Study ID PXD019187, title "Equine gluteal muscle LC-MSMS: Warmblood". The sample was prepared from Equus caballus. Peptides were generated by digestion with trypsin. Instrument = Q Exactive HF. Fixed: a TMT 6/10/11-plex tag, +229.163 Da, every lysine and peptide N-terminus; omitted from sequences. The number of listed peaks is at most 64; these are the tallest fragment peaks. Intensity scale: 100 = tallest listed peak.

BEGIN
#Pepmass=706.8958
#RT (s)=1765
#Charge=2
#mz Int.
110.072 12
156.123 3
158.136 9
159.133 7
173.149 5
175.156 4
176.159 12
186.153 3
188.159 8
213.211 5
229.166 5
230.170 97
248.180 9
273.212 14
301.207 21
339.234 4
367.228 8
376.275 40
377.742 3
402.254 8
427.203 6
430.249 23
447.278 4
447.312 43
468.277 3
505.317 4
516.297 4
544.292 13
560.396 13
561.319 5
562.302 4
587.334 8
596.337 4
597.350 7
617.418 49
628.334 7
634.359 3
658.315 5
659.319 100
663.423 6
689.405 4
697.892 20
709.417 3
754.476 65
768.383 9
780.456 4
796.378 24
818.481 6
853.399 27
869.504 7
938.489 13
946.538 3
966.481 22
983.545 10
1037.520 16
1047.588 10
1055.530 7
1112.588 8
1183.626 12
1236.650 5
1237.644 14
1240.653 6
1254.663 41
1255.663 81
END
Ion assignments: y1 (376.275), y2 (447.312), y3 (560.396), y4 (617.418), y5 (754.476), y5^2+ (377.742), y6 (869.504), y7 (983.545), y8 (1112.588), b1 (301.207), b2 (430.249), b3 (544.292), b4 (659.319), b5 (796.378), b6 (853.399), b6^2+ (427.203), b7 (966.481), b8 (1037.520), a1 (273.212), a2 (402.254), a3 (516.297), a5 (768.383), a7 (938.489), prec-H2O^2+ (697.892), H immonium (110.072), cleaved tag (230.170)
Best candidate: AENDHGIAK
How sure: secure
Chemical formula: C55[13C]8H103N15[15N]2O19
Precursor mass error: -3.9 ppm
Matched intensity: 67%
Bonds covered: 8 of 8
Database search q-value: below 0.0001
Source protein: Titin (TTN, A0A5F5PKC5)
Position in protein: 15673-15681